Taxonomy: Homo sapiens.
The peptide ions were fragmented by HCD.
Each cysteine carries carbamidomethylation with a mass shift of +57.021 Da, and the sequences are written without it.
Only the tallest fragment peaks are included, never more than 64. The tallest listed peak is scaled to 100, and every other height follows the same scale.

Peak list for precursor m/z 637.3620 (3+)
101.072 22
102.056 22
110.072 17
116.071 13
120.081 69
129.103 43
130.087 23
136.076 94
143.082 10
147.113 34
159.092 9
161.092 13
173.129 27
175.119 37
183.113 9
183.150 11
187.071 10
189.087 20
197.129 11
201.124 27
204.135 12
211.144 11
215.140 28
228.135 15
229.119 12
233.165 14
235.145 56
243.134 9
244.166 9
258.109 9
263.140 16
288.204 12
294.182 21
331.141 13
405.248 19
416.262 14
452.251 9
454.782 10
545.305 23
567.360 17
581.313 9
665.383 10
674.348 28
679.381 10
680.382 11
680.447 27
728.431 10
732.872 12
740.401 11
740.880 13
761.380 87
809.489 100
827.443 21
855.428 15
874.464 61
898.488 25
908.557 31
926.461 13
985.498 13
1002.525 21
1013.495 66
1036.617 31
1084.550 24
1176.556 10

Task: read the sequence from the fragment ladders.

Given a precursor m/z of 637.3620 and a charge of 3+, the neutral mass equals 1909.064 Da.

y series from the C-terminal end, starting value H2O + H+ (19.018):
y1 175.119: +156.101 = R
y2 288.204: +113.085 = L/I
y3 416.262: +128.058 = Q
y4 545.305: +129.043 = E
y5 674.348: +129.043 = E
y6 761.380: +87.032 = S
y7 874.464: +113.084 = L/I
y8 1002.525: +128.061 = Q
MH+ exceeds the last y ion by 907.55, corresponding to residues not identified by this step

Here is the b series, read from the N-terminus and starting from a proton (1.007):
b2 201.124: +200.117 = a gap (could be L/I + S, or T + V, in either order)
b ion 567.360: +366.236 = residues not identified by this step
b ion 680.447: +113.087 = L/I
b ion 809.489: +129.042 = E
b ion 908.557: +99.068 = V
b ion 1036.617: +128.060 = Q

That gives (200.117 Da)(366.236 Da)LEVQLSEEQLR; these steps do not settle the rest. Mass does not tell L from I, so L stands for either.

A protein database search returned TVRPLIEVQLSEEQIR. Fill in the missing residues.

200.117: TV, 200.116 by calculation
366.236: RPL, 366.238 by calculation
Calculated mass 1909.063 Da; observed 1909.064 Da.

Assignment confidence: almost certain, 99%
Peak annotations: 101.072: imm. Q, 102.056: imm. E, 173.129: a2, 175.119: y1, 183.113: b2-H2O, 183.150: PL-CO internal, 201.124: b2, 211.144: PL internal, 215.140: IE-CO internal, 228.135: VQ internal, 229.119: EV internal, 243.134: IE internal, 258.109: EQ internal, 288.204: y2, 405.248: b7++, 416.262: y3, 454.782: b8++, 545.305: y4, 567.360: b5, 674.348: y5, 680.447: b6, 761.380: y6, 809.489: b7, 874.464: y7, 908.557: b8, 985.498: y8-NH3, 1002.525: y8, 1036.617: b9